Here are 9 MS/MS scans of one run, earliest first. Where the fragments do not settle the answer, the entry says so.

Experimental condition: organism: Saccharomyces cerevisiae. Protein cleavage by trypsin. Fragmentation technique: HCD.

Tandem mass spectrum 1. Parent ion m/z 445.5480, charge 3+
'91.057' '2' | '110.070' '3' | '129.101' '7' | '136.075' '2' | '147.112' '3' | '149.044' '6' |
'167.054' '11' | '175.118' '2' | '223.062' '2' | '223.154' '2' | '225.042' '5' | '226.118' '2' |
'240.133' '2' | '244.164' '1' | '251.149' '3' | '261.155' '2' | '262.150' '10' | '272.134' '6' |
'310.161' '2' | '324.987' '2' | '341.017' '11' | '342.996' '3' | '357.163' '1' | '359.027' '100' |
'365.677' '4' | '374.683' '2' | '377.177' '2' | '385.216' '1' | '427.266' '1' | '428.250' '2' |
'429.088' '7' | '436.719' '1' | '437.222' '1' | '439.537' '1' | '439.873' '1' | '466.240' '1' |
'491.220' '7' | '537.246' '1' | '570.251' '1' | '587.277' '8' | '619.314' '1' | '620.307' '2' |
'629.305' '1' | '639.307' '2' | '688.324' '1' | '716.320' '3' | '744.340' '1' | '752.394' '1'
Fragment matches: 175.118 y1 +R | 262.150 y2 +S | 377.177 y3 +D | 491.220 y4 +N | 619.314 y5 +K | 310.161 y5^2 | 374.683 y6^2 +E | 272.134 b2 +RN[+0.9840] | 385.216 b3 +L | 587.277 b5 +SD | 716.320 b6 +E | 537.246 b9^2 +KND | 365.677 y6-H2O^2 | 570.251 b5-NH3 | 688.324 a6 | 439.873 precursor-NH3^3
Interpretation: RN[+0.9840]LSDEKNDSR, probability 0.90
Modified residues: deamidation on N2
Stretches of unproven order: R1-N2, S4-D5

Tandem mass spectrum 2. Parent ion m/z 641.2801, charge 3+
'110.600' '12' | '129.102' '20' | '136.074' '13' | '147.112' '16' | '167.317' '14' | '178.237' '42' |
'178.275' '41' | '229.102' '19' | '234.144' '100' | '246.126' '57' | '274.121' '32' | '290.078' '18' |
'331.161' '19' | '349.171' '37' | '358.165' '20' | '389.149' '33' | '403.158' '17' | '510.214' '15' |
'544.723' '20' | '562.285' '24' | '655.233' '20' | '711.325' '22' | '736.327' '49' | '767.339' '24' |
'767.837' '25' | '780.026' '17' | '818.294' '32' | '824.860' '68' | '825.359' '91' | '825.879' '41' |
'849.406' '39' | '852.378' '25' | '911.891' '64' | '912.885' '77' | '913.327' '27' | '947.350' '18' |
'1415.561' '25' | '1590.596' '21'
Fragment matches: 147.112 y1 +K | 234.144 y2 +S | 349.171 y3 +D | 562.285 y5 +NV | 736.327 y6 +C[+71.0371] | 849.406 y7 +L | 767.339 y12^2 | 824.860 y13^2 +D | 911.891 y14^2 +C[+71.0371] | 274.121 b2 +VC[+71.0371] | 389.149 b3 +D | 129.102 y1-H2O | 331.161 y3-H2O | 246.126 a2 | 290.078 internal C[+71.0371]D | 136.074 imm(Y) | 767.837 y12^2 isotope | 825.359 y13^2 isotope
Interpretation: VC[+71.0371]DIEYEQLC[+71.0371]NVDSK with a sodium ion in place of a proton (+21.982 Da) (unlocalised), probability 0.40

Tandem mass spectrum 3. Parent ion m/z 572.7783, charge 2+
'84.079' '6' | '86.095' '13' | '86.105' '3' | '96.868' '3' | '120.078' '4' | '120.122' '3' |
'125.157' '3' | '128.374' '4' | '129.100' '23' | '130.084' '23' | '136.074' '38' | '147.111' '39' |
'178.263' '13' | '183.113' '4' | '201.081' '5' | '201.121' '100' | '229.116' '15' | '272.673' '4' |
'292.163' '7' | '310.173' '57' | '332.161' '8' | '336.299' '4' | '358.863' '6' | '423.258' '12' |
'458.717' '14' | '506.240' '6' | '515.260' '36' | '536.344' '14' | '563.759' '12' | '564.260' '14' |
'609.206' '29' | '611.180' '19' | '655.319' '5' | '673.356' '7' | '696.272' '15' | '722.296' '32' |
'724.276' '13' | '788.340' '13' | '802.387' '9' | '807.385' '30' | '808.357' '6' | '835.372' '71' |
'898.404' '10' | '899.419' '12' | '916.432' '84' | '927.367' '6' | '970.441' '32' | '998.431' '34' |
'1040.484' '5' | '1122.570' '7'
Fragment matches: 147.111 y1 +K | 310.173 y2 +Y | 423.258 y3 +L | 536.344 y4 +I | 673.356 y5 +D[+21.9819] | 802.387 y6 +E | 916.432 y7 +N | 458.717 y7^2 | 515.260 y8^2 +I | 229.116 b2 +DI | 609.206 b5 +NED[+21.9819] | 722.296 b6 +I | 835.372 b7 +L | 998.431 b8 +Y | 129.100 y1-H2O | 130.084 y1-NH3 | 292.163 y2-H2O | 201.121 a2 | 970.441 a8 | 563.759 precursor-H2O^2 | 564.260 precursor-NH3^2 | 84.079 imm(K-NH3) | 86.095 imm(L/I) | 136.074 imm(Y)
Interpretation: DINEDILYK with a sodium ion in place of a proton (+21.982 Da); the site is not settled, probability 0.90

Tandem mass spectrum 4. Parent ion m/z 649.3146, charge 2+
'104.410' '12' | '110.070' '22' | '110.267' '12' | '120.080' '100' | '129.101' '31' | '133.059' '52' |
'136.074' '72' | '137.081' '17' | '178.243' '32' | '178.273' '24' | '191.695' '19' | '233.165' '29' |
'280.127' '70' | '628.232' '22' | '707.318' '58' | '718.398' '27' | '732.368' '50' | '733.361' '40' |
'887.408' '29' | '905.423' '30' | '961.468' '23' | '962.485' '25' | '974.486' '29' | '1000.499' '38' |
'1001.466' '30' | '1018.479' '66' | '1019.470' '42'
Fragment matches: 133.059 y1 +N | 280.127 y2 +F | 707.318 b6 | 905.423 b8 +PT | 1018.479 b9 +L | 732.368 y7-NH3 | 887.408 b8-H2O | 1000.499 b9-H2O | 110.070 imm(H) | 120.080 imm(F) | 136.074 imm(Y)
Interpretation: YFTHASPTLFN, probability 0.75

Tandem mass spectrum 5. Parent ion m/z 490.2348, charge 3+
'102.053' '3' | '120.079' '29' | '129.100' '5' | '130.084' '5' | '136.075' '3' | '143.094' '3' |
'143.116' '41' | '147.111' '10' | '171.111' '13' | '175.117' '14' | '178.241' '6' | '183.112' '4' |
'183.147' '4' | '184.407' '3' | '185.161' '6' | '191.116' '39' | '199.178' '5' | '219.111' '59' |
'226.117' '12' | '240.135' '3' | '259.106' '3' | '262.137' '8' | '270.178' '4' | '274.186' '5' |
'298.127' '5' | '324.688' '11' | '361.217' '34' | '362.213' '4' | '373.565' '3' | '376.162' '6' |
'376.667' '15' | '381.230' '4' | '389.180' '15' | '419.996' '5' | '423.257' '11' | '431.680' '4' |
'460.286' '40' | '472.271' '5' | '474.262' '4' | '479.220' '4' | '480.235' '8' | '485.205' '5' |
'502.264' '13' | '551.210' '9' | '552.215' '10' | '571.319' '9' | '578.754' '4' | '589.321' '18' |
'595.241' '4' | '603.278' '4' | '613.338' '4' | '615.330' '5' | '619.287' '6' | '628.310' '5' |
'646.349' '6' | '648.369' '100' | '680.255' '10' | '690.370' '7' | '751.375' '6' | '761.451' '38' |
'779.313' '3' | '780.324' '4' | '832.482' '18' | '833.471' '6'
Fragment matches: 175.117 y1 +R | 274.186 y2 +V | 361.217 y3 +S | 460.286 y4 +V | 589.321 y5 +E | 690.370 y6 +T | 171.111 b2 +GI | 270.178 b3 +V | 551.210 b5 +LD[+52.9115] | 680.255 b6 +E | 779.313 b7 +V | 571.319 y5-H2O | 143.116 a2 | 102.053 imm(E)
Interpretation: GIVLDEVTEVSVR with an iron(III) ion in place of three protons (+52.911 Da); the site is not settled, probability 0.90

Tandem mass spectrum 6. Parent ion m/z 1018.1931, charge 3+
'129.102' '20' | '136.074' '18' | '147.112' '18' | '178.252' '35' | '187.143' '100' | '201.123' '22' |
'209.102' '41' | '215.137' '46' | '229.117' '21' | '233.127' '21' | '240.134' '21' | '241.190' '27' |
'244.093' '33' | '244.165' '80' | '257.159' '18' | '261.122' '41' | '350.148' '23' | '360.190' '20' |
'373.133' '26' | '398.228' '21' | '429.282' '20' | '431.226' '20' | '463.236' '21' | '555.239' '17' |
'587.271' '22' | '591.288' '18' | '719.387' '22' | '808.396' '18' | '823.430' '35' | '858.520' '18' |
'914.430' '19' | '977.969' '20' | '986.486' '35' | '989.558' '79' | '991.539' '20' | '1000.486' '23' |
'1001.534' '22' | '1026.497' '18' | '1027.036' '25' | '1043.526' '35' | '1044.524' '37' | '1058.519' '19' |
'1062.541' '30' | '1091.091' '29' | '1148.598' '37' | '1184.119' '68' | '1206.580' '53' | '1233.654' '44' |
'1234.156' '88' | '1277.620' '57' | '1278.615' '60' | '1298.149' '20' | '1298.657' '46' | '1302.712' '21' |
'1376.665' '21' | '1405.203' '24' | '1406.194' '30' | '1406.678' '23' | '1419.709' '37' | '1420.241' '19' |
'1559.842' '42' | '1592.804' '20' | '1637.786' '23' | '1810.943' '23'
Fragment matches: 147.112 y1 +K | 244.165 y2 +P | 858.520 y7 | 1302.712 y11 | 1559.842 y14 +ASV | 991.539 y18^2 | 1091.091 y20^2 +QA | 1148.598 y21^2 +D | 1184.119 y22^2 +A | 1233.654 y23^2 +V | 1298.149 y24^2 +E | 1419.709 y26^2 +DQ | 215.137 b2 +TI | 587.271 b5 +DQE | 1405.203 b26^2 | 129.102 y1-H2O | 187.143 a2 | 360.190 internal PVY | 373.133 internal DQE | 136.074 imm(Y) | 1234.156 y23^2 isotope | 1298.657 y24^2 isotope
Interpretation: TIDQEVADQAATHIASVSELDRPVYVPK, probability 0.90
Modified residues: none
Specificity: one end was not made by the enzyme
Stretches of unproven order: T1-I2, D3-Q4, Q9-A10, A11-I14, A15-V17, S18-D21, R22-V26

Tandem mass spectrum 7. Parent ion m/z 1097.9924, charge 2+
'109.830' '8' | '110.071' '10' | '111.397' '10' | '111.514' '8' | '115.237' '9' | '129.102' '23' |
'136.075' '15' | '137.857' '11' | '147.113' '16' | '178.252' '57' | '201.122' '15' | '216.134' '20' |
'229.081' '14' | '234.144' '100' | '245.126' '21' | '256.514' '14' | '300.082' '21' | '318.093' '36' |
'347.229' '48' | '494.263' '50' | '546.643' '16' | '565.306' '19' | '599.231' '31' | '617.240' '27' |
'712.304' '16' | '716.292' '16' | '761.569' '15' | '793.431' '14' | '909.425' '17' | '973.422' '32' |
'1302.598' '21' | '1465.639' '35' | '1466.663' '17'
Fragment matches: 147.113 y1 +K | 234.144 y2 +S | 347.229 y3 +I | 494.263 y4 +M[+15.9949] | 565.306 y5 +A | 716.292 y6 +C[+47.9847] | 973.422 y8 +KE | 1302.598 y11 +DTL | 1465.639 y12 +Y | 318.093 b3 +DDS | 617.240 b6 +IEG | 129.102 y1-H2O | 216.134 y2-H2O | 300.082 b3-H2O | 599.231 b6-H2O | 712.304 b7-H2O | 201.122 internal SI | 136.075 imm(Y)
Interpretation: DDSIEGIYDTLKEC[+47.9847]AM[+15.9949]ISK, probability 0.40

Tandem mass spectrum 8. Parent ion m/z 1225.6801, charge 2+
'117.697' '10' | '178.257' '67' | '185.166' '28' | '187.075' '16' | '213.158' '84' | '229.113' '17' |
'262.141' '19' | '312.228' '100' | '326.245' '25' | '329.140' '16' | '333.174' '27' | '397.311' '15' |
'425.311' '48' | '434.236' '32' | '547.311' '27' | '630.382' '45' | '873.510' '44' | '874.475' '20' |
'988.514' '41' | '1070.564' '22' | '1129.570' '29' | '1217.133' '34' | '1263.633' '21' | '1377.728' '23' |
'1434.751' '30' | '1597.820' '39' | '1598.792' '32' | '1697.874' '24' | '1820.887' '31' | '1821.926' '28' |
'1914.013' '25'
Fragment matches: 262.141 y2 +DK | 333.174 y3 +A | 547.311 y5 +LT | 873.510 y8 +NVL | 988.514 y9 +N[+0.9840] | 1377.728 y12 +NKF | 1434.751 y13 +G | 1597.820 y14 +Y | 213.158 b2 +VI | 312.228 b3 +V | 425.311 b4 +I | 185.166 a2 | 326.245 internal IVI
Interpretation: VIVILTDVYGNKFN[+0.9840]NVLLTADK, probability 0.80; else VIVILTDVYGNKFNN[+0.9840]VLLTADK, probability 0.15

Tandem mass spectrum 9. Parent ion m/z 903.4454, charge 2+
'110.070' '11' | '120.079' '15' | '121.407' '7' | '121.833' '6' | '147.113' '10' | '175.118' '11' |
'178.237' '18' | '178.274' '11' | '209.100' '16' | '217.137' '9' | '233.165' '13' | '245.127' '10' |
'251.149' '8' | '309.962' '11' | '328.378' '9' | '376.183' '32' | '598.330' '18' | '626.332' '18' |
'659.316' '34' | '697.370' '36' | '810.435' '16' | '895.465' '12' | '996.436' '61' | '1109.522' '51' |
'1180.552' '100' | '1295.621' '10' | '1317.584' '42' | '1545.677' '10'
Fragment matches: 175.118 y1 +R | 996.436 y8 | 1109.522 y9 +I | 1180.552 y10 +A | 659.316 y11^2 +H | 376.183 b3 +FLD | 626.332 b5 +IH | 697.370 b6 +A | 810.435 b7 +I | 245.127 y2-NH3 | 233.165 a2 | 598.330 a5 | 251.149 internal IH | 110.070 imm(H) | 120.079 imm(F)
Interpretation: FLDIHAIYEEQQGSR, probability 0.90
Modified residues: none
Specificity: one end was not made by the enzyme
Stretches of unproven order: F1-D3, Y8-S14